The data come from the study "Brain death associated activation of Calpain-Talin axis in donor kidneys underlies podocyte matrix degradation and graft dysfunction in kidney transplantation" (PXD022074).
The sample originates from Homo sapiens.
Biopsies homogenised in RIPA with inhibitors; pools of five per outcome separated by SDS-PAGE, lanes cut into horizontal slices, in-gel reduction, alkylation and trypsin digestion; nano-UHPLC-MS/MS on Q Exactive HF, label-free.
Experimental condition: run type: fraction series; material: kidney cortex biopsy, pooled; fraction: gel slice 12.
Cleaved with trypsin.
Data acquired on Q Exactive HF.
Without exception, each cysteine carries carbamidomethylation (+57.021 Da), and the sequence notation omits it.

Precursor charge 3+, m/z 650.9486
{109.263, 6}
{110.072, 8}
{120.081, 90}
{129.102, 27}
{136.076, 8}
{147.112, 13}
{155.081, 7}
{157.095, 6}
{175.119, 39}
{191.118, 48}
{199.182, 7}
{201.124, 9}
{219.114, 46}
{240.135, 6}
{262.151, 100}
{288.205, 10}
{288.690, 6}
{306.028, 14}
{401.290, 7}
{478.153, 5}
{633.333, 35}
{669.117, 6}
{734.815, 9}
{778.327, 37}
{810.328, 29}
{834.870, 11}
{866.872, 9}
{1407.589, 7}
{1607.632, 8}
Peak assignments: 175.119 y1 +R; 262.151 y2 +S; 810.328 y13(2+); 866.872 y14(2+) +L; 219.114 b2 +FA; 778.327 y13-CH4SO(2+); 834.870 y14-CH4SO(2+); 191.118 a2; 201.124 int LS; 120.081 immonium F; 136.076 immonium Y
ID: FALSAM(ox)DMEQRDYDSR, probability 60% or FALSAMDM(ox)EQRDYDSR, probability 30%
Species: Homo sapiens